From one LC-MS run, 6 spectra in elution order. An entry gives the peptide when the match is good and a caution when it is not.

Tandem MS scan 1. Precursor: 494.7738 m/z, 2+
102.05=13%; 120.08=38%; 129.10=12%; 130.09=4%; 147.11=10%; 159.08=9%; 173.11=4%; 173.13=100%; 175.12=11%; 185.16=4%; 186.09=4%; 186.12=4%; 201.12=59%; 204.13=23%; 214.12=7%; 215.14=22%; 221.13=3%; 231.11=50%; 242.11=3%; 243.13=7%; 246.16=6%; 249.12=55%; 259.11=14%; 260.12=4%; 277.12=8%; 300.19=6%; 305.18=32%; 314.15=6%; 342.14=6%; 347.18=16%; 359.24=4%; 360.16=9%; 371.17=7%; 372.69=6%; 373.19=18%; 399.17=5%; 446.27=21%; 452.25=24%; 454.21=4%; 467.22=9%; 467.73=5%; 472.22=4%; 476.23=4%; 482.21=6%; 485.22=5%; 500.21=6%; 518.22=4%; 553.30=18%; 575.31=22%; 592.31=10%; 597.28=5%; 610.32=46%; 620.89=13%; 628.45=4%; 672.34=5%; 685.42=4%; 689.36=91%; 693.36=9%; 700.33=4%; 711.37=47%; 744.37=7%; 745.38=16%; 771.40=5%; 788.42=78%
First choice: SLVNESLAR
Certainty: near certain, 99%
Modified residues: none
Theoretical neutral mass: 987.5349 Da
Explained intensity: 40%
Peak annotations:
102.05=13% [immonium E]; 120.08=38% [unknown]; 129.10=12% [unknown]; 130.09=4% [unknown]; 147.11=10% [unknown]; 159.08=9% [unknown]; 173.11=4% [unknown]; 173.13=100% [a2]; 175.12=11% [y1]; 185.16=4% [unknown]; 186.09=4% [unknown]; 186.12=4% [unknown]; 201.12=59% [b2]; 204.13=23% [unknown]; 214.12=7% [unknown]; 215.14=22% [unknown]; 221.13=3% [unknown]; 231.11=50% [unknown]; 242.11=3% [unknown]; 243.13=7% [unknown]; 246.16=6% [y2]; 249.12=55% [unknown]; 259.11=14% [unknown]; 260.12=4% [unknown]; 277.12=8% [unknown]; 300.19=6% [b3]; 305.18=32% [unknown]; 314.15=6% [unknown]; 342.14=6% [unknown]; 347.18=16% [unknown]; 359.24=4% [y3]; 360.16=9% [unknown]; 371.17=7% [unknown]; 372.69=6% [unknown]; 373.19=18% [unknown]; 399.17=5% [unknown]; 446.27=21% [y4]; 452.25=24% [unknown]; 454.21=4% [unknown]; 467.22=9% [unknown]; 467.73=5% [unknown]; 472.22=4% [unknown]; 476.23=4% [unknown]; 482.21=6% [unknown]; 485.22=5% [unknown]; 500.21=6% [unknown]; 518.22=4% [unknown]; 553.30=18% [unknown]; 575.31=22% [y5]; 592.31=10% [unknown]; 597.28=5% [unknown]; 610.32=46% [unknown]; 620.89=13% [unknown]; 628.45=4% [unknown]; 672.34=5% [y6-NH3]; 685.42=4% [unknown]; 689.36=91% [y6]; 693.36=9% [unknown]; 700.33=4% [unknown]; 711.37=47% [unknown]; 744.37=7% [unknown]; 745.38=16% [unknown]; 771.40=5% [y7-NH3]; 788.42=78% [y7]
Probably mixed in: EFTGTFTGK (2+), giving y1 147.11, y2 204.13, b2 277.12, y3 305.18, y4 452.25, y5 553.30, y6 610.32, y7 711.37

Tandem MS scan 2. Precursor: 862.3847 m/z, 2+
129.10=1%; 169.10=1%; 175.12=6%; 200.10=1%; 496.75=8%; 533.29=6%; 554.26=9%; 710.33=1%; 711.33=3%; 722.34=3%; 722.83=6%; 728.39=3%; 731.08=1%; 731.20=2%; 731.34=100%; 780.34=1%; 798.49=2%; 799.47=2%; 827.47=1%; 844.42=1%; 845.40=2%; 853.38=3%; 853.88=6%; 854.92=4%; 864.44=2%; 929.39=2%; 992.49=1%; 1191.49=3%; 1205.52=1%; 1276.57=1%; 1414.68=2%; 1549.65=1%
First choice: FDPAADDTSRDNLMR
Certainty: very likely, 90%
Modified residues: none
Theoretical neutral mass: 1722.7631 Da
Explained intensity: 83%
Peak annotations:
129.10=1% [unknown]; 169.10=1% [int. PA]; 175.12=6% [y1]; 200.10=1% [unknown]; 496.75=8% [y8++]; 533.29=6% [y4]; 554.26=9% [y9++]; 710.33=1% [unknown]; 711.33=3% [unknown]; 722.34=3% [y13-H2O++]; 722.83=6% [y13-NH3++]; 728.39=3% [unknown]; 731.08=1% [unknown]; 731.20=2% [unknown]; 731.34=100% [y13++]; 780.34=1% [y14-NH3++]; 798.49=2% [unknown]; 799.47=2% [unknown]; 827.47=1% [unknown]; 844.42=1% [unknown]; 845.40=2% [unknown]; 853.38=3% [p-H2O++]; 853.88=6% [p-NH3++]; 854.92=4% [unknown]; 864.44=2% [unknown]; 929.39=2% [unknown]; 992.49=1% [y8]; 1191.49=3% [b11]; 1205.52=1% [y10-NH3]; 1276.57=1% [unknown]; 1414.68=2% [unknown]; 1549.65=1% [b14]

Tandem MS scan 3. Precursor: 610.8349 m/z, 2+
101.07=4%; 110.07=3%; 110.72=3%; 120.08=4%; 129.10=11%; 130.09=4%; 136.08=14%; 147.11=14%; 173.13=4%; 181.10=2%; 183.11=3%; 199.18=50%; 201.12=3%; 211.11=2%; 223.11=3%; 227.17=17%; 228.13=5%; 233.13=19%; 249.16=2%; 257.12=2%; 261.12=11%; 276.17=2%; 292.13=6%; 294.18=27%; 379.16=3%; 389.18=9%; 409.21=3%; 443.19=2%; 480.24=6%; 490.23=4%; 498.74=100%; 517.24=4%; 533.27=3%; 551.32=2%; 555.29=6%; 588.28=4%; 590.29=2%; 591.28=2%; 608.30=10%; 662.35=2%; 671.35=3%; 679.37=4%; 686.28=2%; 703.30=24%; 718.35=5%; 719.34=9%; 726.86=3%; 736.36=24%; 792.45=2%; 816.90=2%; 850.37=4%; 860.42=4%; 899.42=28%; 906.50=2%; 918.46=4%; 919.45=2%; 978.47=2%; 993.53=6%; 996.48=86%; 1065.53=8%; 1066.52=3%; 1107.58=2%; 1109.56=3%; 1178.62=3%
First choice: LNSNIQQYLK
Certainty: very likely, 90%
Modified residues: none
Theoretical neutral mass: 1219.6561 Da
Explained intensity: 12%
Peak annotations:
101.07=4% [immonium Q]; 110.07=3% [unknown]; 110.72=3% [unknown]; 120.08=4% [unknown]; 129.10=11% [y1-H2O]; 130.09=4% [y1-NH3]; 136.08=14% [immonium Y]; 147.11=14% [y1]; 173.13=4% [unknown]; 181.10=2% [unknown]; 183.11=3% [unknown]; 199.18=50% [unknown]; 201.12=3% [unknown]; 211.11=2% [b2-NH3]; 223.11=3% [unknown]; 227.17=17% [unknown]; 228.13=5% [b2]; 233.13=19% [unknown]; 249.16=2% [unknown]; 257.12=2% [unknown]; 261.12=11% [unknown]; 276.17=2% [unknown]; 292.13=6% [unknown]; 294.18=27% [unknown]; 379.16=3% [unknown]; 389.18=9% [unknown]; 409.21=3% [unknown]; 443.19=2% [unknown]; 480.24=6% [unknown]; 490.23=4% [unknown]; 498.74=100% [unknown]; 517.24=4% [unknown]; 533.27=3% [unknown]; 551.32=2% [y4]; 555.29=6% [unknown]; 588.28=4% [unknown]; 590.29=2% [unknown]; 591.28=2% [unknown]; 608.30=10% [unknown]; 662.35=2% [y5-NH3]; 671.35=3% [unknown]; 679.37=4% [y5]; 686.28=2% [unknown]; 703.30=24% [unknown]; 718.35=5% [unknown]; 719.34=9% [unknown]; 726.86=3% [unknown]; 736.36=24% [unknown]; 792.45=2% [y6]; 816.90=2% [unknown]; 850.37=4% [unknown]; 860.42=4% [unknown]; 899.42=28% [unknown]; 906.50=2% [y7]; 918.46=4% [unknown]; 919.45=2% [unknown]; 978.47=2% [unknown]; 993.53=6% [y8]; 996.48=86% [unknown]; 1065.53=8% [unknown]; 1066.52=3% [unknown]; 1107.58=2% [y9]; 1109.56=3% [unknown]; 1178.62=3% [unknown]
Probably mixed in: ILPYQQADFK (2+), giving b2 227.17, y2 294.18, y3 409.21, y4 480.24, y5 608.30, y6 736.36, y7 899.42, y8 996.48, y9 1109.56

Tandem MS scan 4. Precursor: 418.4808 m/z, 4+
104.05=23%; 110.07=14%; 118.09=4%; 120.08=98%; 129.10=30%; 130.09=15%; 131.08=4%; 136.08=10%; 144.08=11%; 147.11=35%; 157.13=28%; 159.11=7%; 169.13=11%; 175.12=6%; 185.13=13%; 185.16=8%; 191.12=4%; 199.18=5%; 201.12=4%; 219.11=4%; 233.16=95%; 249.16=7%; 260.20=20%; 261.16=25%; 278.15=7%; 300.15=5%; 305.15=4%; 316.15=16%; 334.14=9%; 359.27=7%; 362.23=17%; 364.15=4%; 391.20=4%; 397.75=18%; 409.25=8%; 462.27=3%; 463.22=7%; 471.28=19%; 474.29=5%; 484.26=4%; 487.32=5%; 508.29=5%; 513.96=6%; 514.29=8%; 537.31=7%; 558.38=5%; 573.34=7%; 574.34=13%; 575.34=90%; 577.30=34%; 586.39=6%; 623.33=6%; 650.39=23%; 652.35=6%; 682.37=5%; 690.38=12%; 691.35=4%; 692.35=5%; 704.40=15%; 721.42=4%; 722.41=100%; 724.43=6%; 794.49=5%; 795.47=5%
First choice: MKDQNLFAHVNLLK
Certainty: likely, 75%
Could also be: MKDQNIFAHVNLLK (long shot, 20%)
Leucine and isoleucine cannot be told apart here.
Peak annotations under the best match:
104.05=23% [immonium M]; 110.07=14% [immonium H]; 118.09=4% [unknown]; 120.08=98% [immonium F]; 129.10=30% [y1-H2O]; 130.09=15% [y1-NH3]; 131.08=4% [unknown]; 136.08=10% [unknown]; 144.08=11% [unknown]; 147.11=35% [y1]; 157.13=28% [unknown]; 159.11=7% [unknown]; 169.13=11% [unknown]; 175.12=6% [unknown]; 185.13=13% [unknown]; 185.16=8% [unknown]; 191.12=4% [unknown]; 199.18=5% [unknown]; 201.12=4% [unknown]; 219.11=4% [unknown]; 233.16=95% [unknown]; 249.16=7% [unknown]; 260.20=20% [y2]; 261.16=25% [unknown]; 278.15=7% [unknown]; 300.15=5% [unknown]; 305.15=4% [unknown]; 316.15=16% [unknown]; 334.14=9% [unknown]; 359.27=7% [unknown]; 362.23=17% [y6++]; 364.15=4% [unknown]; 391.20=4% [unknown]; 397.75=18% [y7++]; 409.25=8% [unknown]; 462.27=3% [unknown]; 463.22=7% [unknown]; 471.28=19% [y8++]; 474.29=5% [unknown]; 484.26=4% [unknown]; 487.32=5% [y4]; 508.29=5% [unknown]; 513.96=6% [y13+++]; 514.29=8% [y13+++ 13C]; 537.31=7% [unknown]; 558.38=5% [unknown]; 573.34=7% [unknown]; 574.34=13% [unknown]; 575.34=90% [unknown]; 577.30=34% [unknown]; 586.39=6% [y5]; 623.33=6% [unknown]; 650.39=23% [unknown]; 652.35=6% [unknown]; 682.37=5% [unknown]; 690.38=12% [unknown]; 691.35=4% [unknown]; 692.35=5% [unknown]; 704.40=15% [unknown]; 721.42=4% [unknown]; 722.41=100% [unknown]; 724.43=6% [unknown]; 794.49=5% [y7]; 795.47=5% [unknown]

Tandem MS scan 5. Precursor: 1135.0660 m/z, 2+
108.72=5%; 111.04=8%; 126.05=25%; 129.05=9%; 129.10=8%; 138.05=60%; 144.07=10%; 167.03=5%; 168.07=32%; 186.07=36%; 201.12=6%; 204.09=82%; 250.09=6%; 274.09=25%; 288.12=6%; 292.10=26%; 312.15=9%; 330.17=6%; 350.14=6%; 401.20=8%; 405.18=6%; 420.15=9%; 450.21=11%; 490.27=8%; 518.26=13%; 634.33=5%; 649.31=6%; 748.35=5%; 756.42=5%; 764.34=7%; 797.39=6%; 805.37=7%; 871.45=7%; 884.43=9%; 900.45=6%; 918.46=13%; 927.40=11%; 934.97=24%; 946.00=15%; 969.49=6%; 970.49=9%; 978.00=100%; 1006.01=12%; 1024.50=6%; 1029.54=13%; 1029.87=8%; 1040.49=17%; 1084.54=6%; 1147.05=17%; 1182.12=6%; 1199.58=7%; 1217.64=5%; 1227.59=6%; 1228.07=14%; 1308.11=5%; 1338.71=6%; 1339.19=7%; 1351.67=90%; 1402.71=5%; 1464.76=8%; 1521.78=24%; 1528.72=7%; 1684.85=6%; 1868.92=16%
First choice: LSEAPSYGLPTILYDADSTGAK
Certainty: likely, 75%
Could also be: LSEAPSYGIPTILYDADSTGAK (long shot, 25%)
Leucine and isoleucine cannot be told apart here.
Peak annotations under the best match:
108.72=5% [unknown]; 111.04=8% [unknown]; 126.05=25% [unknown]; 129.05=9% [unknown]; 129.10=8% [y1-H2O]; 138.05=60% [unknown]; 144.07=10% [unknown]; 167.03=5% [unknown]; 168.07=32% [unknown]; 186.07=36% [unknown]; 201.12=6% [b2]; 204.09=82% [unknown]; 250.09=6% [unknown]; 274.09=25% [unknown]; 288.12=6% [int. SEA]; 292.10=26% [unknown]; 312.15=9% [b3-H2O]; 330.17=6% [b3]; 350.14=6% [unknown]; 401.20=8% [b4]; 405.18=6% [int. PSYG]; 420.15=9% [unknown]; 450.21=11% [unknown]; 490.27=8% [unknown]; 518.26=13% [int. PSYGL]; 634.33=5% [unknown]; 649.31=6% [y7]; 748.35=5% [b7]; 756.42=5% [unknown]; 764.34=7% [y8]; 797.39=6% [unknown]; 805.37=7% [b8]; 871.45=7% [unknown]; 884.43=9% [unknown]; 900.45=6% [b9-H2O]; 918.46=13% [b9]; 927.40=11% [y9]; 934.97=24% [y18++]; 946.00=15% [unknown]; 969.49=6% [unknown]; 970.49=9% [y19++]; 978.00=100% [unknown]; 1006.01=12% [unknown]; 1024.50=6% [unknown]; 1029.54=13% [unknown]; 1029.87=8% [unknown]; 1040.49=17% [y10]; 1084.54=6% [unknown]; 1147.05=17% [unknown]; 1182.12=6% [unknown]; 1199.58=7% [unknown]; 1217.64=5% [unknown]; 1227.59=6% [unknown]; 1228.07=14% [unknown]; 1308.11=5% [unknown]; 1338.71=6% [unknown]; 1339.19=7% [unknown]; 1351.67=90% [y13]; 1402.71=5% [unknown]; 1464.76=8% [y14]; 1521.78=24% [y15]; 1528.72=7% [unknown]; 1684.85=6% [y16]; 1868.92=16% [y18]

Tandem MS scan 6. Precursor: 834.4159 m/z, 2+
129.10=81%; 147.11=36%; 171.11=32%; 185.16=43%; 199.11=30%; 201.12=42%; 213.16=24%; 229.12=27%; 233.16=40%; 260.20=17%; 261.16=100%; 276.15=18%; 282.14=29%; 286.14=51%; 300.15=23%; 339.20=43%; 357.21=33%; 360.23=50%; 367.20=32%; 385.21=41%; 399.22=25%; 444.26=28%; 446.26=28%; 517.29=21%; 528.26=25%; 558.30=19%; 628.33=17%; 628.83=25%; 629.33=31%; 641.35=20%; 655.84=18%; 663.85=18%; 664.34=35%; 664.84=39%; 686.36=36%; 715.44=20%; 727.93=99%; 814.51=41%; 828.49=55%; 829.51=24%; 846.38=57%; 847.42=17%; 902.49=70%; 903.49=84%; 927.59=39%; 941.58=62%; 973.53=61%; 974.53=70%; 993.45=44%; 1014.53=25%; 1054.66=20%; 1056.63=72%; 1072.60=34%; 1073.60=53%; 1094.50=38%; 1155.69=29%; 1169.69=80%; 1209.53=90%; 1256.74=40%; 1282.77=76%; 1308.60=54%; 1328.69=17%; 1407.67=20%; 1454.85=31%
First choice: LFVVDTFC[Carbamidomethyl]GANPATR
Certainty: near certain, 99%
Modified residues: carbamidomethylation on C8
Theoretical neutral mass: 1666.8137 Da
Explained intensity: 23%
Peak annotations:
129.10=81% [unknown]; 147.11=36% [unknown]; 171.11=32% [unknown]; 185.16=43% [unknown]; 199.11=30% [unknown]; 201.12=42% [unknown]; 213.16=24% [unknown]; 229.12=27% [unknown]; 233.16=40% [a2]; 260.20=17% [unknown]; 261.16=100% [b2]; 276.15=18% [unknown]; 282.14=29% [unknown]; 286.14=51% [unknown]; 300.15=23% [unknown]; 339.20=43% [unknown]; 357.21=33% [unknown]; 360.23=50% [b3]; 367.20=32% [unknown]; 385.21=41% [unknown]; 399.22=25% [unknown]; 444.26=28% [y4]; 446.26=28% [unknown]; 517.29=21% [unknown]; 528.26=25% [unknown]; 558.30=19% [y5]; 628.33=17% [unknown]; 628.83=25% [unknown]; 629.33=31% [y6]; 641.35=20% [unknown]; 655.84=18% [unknown]; 663.85=18% [unknown]; 664.34=35% [unknown]; 664.84=39% [unknown]; 686.36=36% [y7]; 715.44=20% [unknown]; 727.93=99% [unknown]; 814.51=41% [unknown]; 828.49=55% [unknown]; 829.51=24% [unknown]; 846.38=57% [y8]; 847.42=17% [unknown]; 902.49=70% [unknown]; 903.49=84% [unknown]; 927.59=39% [unknown]; 941.58=62% [unknown]; 973.53=61% [unknown]; 974.53=70% [unknown]; 993.45=44% [y9]; 1014.53=25% [unknown]; 1054.66=20% [unknown]; 1056.63=72% [unknown]; 1072.60=34% [unknown]; 1073.60=53% [unknown]; 1094.50=38% [y10]; 1155.69=29% [unknown]; 1169.69=80% [unknown]; 1209.53=90% [y11]; 1256.74=40% [unknown]; 1282.77=76% [unknown]; 1308.60=54% [y12]; 1328.69=17% [unknown]; 1407.67=20% [y13]; 1454.85=31% [unknown]
Probably mixed in: KLANQLGC[Carbamidomethyl]QLEAVVAGTNLAGIEK (3+), giving y1 147.11, y2 276.15, y4 446.26, y5 517.29, y9 902.49, y10 973.53, y11 1072.60

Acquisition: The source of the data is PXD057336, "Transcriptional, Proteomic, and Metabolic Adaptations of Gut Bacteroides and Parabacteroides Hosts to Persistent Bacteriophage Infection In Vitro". The proteins had been digested by trypsin. Spectra were acquired by HCD fragmentation; the instrument was Orbitrap Exploris 480.